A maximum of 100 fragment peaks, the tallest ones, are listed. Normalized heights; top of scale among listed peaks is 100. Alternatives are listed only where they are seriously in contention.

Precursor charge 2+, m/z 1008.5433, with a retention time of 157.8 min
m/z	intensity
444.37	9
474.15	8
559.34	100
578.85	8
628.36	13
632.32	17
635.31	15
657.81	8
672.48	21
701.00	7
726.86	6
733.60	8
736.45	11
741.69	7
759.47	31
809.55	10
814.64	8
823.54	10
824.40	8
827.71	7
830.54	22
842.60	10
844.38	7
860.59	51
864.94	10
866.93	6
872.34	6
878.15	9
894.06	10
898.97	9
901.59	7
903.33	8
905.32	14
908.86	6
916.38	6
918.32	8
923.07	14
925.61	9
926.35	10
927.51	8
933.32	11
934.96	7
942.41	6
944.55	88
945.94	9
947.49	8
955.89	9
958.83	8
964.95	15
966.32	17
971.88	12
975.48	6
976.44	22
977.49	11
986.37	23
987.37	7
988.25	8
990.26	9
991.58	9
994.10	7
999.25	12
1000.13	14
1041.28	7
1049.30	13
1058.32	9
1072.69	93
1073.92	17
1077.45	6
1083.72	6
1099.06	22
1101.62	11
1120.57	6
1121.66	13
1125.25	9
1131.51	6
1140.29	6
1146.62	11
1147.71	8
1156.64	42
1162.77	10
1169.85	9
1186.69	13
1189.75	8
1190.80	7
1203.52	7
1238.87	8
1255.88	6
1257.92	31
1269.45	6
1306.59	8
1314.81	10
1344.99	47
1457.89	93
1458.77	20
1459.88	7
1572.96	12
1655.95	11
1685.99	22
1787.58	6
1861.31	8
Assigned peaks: 860.59 y7 | 975.48 y8 +D | 1072.69 y9 +P | 1186.69 y10 +N | 1257.92 y11 +A | 1344.99 y12 +S | 1457.89 y13 +L | 1572.96 y14 +D | 1685.99 y15 +L | 444.37 b2 +[+229.1629]-TL | 559.34 b3 +D | 672.48 b4 +L | 759.47 b5 +S | 830.54 b6 +A | 944.55 b7 +N | 1156.64 b9 +PD | 1655.95 b14 | 842.60 y7-H2O | 1458.77 y13 M+1
Candidate sequences:
- [+229.1629]-TLDLSANPDLMAALWR [very high, 99%]
PTMs: a TMT 6/10/11-plex tag on the N-terminus | Molecular formula: C87[13C]4H147N22[15N]O26S | Explained intensity: 48% | Bond coverage: 10 of 15 | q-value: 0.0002 | From protein: Tubulin-tyrosine ligase (PAPYR_4157, A0ABQ8UKM7) | Residues: 1276-1291 | Species: Paratrimastix pyriformis | Neutral mass: 2015.072 Da

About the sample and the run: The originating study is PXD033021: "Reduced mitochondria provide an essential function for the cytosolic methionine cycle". The sample under study is from Paratrimastix pyriformis. The enzyme used for digestion was trypsin. Precursors were fragmented using CID; instrument: Orbitrap Fusion. MS2 resolution: low (0.5 m/z tolerance).